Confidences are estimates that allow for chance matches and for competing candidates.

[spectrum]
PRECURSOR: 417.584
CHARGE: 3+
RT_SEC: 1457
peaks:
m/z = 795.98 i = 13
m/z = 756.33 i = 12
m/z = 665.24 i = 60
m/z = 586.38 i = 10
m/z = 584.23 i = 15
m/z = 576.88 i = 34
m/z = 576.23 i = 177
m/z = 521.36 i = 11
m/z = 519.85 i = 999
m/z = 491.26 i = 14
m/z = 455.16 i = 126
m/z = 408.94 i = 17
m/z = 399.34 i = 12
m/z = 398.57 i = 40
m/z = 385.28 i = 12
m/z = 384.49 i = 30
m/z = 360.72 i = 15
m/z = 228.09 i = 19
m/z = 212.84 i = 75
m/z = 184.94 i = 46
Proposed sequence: VLGPKGLMPNPK
Chance of being right: 99%
Modifications: none; Matched intensity: 90%; Cleavages seen: 5 of 11; Species: Trichococcus patagoniensis; Order taken from the database: G3-K5, G6-L7, P9-K12
Labelled peaks:
a2	184.94
b2	212.84
y11³⁺	384.49
b8²⁺	398.57
y4	455.16
y10²⁺	519.85
y11²⁺	576.23
b7	665.24
y7	756.33

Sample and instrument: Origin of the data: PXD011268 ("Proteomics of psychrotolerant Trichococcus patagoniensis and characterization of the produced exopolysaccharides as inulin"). The sample was obtained from Trichococcus patagoniensis. Sample details: strain: DSM 18806T; material: cells; treatment: growth at 0 °C; extract: French press lysate, in-gel tryptic digest; fraction: gel slice d. enzyme=trypsin. Note that the data were acquired on LTQ Orbitrap with CID fragmentation. Fragment m/z values are accurate only to about 0.5.